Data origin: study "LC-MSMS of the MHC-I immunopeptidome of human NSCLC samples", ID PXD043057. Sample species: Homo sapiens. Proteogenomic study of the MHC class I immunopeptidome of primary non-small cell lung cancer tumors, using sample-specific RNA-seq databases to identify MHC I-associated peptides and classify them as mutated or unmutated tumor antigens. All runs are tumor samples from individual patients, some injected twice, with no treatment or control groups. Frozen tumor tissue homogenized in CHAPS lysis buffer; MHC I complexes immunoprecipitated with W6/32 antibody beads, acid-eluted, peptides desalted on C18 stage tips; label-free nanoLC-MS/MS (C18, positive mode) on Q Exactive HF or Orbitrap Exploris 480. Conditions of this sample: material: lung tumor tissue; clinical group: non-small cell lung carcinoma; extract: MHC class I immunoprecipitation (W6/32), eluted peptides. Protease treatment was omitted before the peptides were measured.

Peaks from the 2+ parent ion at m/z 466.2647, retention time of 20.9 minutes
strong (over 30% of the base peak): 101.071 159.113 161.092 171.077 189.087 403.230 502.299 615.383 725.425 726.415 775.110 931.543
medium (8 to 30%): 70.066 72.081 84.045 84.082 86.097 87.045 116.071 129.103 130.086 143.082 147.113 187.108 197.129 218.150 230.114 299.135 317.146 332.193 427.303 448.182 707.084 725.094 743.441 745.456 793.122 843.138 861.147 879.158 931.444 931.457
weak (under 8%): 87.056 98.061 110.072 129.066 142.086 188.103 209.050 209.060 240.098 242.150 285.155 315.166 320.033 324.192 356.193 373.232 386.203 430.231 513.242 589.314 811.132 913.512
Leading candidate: STQIVANAK (firm, 99%)
Elemental formula: C39H70N12O14; Calculated monoisotopic mass: 930.5134 Da; Precursor error: +1.5 ppm; Intensity explained: 53%; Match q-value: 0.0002; Source protein: Perilipin-2 (PLIN2, Q99541); Location: 101-109
Peaks accounted for:
- y(5)+, 502.299
- y(6)+, 615.383
- y(4)+, 403.230
- immonium Q, 101.071
- a(2)+, 161.092
- b(2)+, 189.087
- b(2)-H2O+, 171.077
- y(7)-NH3+, 726.415
- y(7)+, 743.441
- immonium V, 72.081
- b(3)-H2O+, 299.135
- y(1)+, 147.113
- y(1)-H2O+, 129.103
- y(3)+, 332.193
- immonium K-NH3, 84.082
- b(3)+, 317.146
- immonium Q-NH3, 84.045
- y(2)+, 218.150
- y(1)-NH3+, 130.086
- immonium L/I, 86.097
- internal TQ, 230.114
- internal QI, 242.150
- internal VANA, 356.193
- y(3)-NH3+, 315.166
- y(4)-NH3+, 386.203
- immonium N, 87.056
- internal VAN, 285.155
- b(4)+, 430.231